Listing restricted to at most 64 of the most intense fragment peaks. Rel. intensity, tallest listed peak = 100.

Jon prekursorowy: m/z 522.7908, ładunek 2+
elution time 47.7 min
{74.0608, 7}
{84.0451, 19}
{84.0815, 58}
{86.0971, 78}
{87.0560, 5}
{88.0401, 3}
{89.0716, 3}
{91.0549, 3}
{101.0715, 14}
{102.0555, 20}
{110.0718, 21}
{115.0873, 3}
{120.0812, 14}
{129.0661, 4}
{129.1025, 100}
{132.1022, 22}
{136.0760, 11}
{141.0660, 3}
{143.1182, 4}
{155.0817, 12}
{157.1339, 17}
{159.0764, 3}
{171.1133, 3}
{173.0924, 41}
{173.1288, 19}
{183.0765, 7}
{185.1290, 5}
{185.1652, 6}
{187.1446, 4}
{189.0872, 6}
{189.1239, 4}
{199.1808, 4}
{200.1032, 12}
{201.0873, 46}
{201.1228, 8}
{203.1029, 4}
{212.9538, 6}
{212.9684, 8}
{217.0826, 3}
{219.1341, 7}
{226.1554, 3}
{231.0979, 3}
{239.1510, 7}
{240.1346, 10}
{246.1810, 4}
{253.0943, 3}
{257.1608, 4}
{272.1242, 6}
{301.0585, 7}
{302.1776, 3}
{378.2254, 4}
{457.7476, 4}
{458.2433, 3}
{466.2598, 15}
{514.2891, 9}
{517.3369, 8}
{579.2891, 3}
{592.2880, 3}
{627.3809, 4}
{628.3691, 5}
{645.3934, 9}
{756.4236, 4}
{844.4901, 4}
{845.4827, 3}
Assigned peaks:
- 132.1022: y1
- 219.1341: y2
- 517.3369: y5
- 645.3934: y6
- 844.4901: y8
- 201.0873: b2
- 272.1242: b3
- 201.1228: y2-H2O
- 627.3809: y6-H2O
- 628.3691: y6-NH3
- 756.4236: y7-NH3
- 378.2254: y7-H2O 2+
- 183.0765: b2-H2O
- 173.0924: a2
- 84.0451: imm E-H2O
- 84.0815: imm K-NH3
- 86.0971: imm L/I
- 101.0715: imm Q
- 102.0555: imm E
Plausible peptides:
* AEAQQKLGSL (99%)
Elemental formula: C44H77N13O16; Mass error: +5.7 ppm; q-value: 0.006; Protein: Hsp90 co-chaperone Cdc37-like 1 (CDC37L1, Q7L3B6); Organism: Homo sapiens; Residues the ladder does not order: A1-E2, K6-G8

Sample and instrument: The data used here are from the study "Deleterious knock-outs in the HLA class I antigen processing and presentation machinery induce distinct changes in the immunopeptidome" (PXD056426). Species sampled: Homo sapiens. Experimental condition: strain: HAP1; material: cultured cells; extract: HLA class I immunopeptides (W6/32 immunoprecipitation). The spectra come from peptides that were not subjected to protease digestion. MS/MS on Q Exactive HF, fragmentation by HCD.